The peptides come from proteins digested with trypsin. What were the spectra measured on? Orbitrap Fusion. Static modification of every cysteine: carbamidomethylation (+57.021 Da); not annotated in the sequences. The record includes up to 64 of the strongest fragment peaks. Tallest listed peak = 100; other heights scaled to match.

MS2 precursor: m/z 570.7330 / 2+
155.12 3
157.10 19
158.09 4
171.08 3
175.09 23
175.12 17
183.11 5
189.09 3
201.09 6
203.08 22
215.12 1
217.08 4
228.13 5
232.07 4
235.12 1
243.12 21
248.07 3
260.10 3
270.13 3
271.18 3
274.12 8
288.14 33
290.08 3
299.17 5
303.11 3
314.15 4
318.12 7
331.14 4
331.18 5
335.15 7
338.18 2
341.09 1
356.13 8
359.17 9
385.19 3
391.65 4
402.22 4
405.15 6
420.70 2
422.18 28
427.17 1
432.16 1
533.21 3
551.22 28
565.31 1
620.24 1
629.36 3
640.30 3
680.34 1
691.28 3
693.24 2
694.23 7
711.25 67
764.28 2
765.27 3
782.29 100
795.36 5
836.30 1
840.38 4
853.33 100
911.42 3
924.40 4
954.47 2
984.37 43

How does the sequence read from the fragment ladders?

Precursor at m/z 570.7330 and 2+, hence neutral mass 1139.451 Da.

y series read C-terminus first; origin at water plus a proton (19.018):
y1 175.12: +156.10 = R
y2 335.15: +160.03 = C(+57.02)
y3 422.18: +87.03 = S
y4 551.22: +129.04 = E
y5 711.25: +160.03 = C(+57.02)
y6 782.29: +71.04 = A
y7 853.33: +71.04 = A
y8 984.37: +131.04 = M
MH+ minus the last y ion: 156.09 = tentatively R, or G + V, order unknown

From a start of one proton (1.007), the b ions read from the N-terminal end:
b? 157.10: +156.09 = tentatively R, or G + V, order unknown
b? 288.14: +131.04 = M
b? 359.17: +71.03 = A

The steps fix <gap 156.09>MAACESCR, where a mass stands for residues that they leave open.

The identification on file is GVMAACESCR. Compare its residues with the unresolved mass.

156.09 Da is GV, whose residues add up to 156.090.
Peptide mass: 1139.452 Da (calculated).

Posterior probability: 0.99
Fragment assignments: y6+ 782.29, y7+ 853.33, y5+ 711.25, y8+ 984.37, b3+ 288.14, y3+ 422.18, y4+ 551.22, int MA-CO 175.09, int MA 203.08, b2+ 157.10, y1+ 175.12, b4+ 359.17, y5++ 356.13, int MAA 274.12, y5-NH3+ 694.23, y2-NH3+ 318.12, y2+ 335.15, y3-NH3+ 405.15, a4+ 331.18, int AC 232.07, y6++ 391.65, y1-NH3+ 158.09, int CE 290.08, int AAC 303.11, y6-NH3+ 765.27, y4-H2O+ 533.21, b3-H2O+ 270.13, int SC 248.07, y5-H2O+ 693.24, y6-H2O+ 764.28, y7++ 427.17, y7-NH3+ 836.30, int AACE 432.16
Probably co-isolated: TDEDDQVYR (2+, m/z 570.74): b2+ 217.08, y4+ 565.31, y5+ 680.34, y6+ 795.36, y7+ 924.40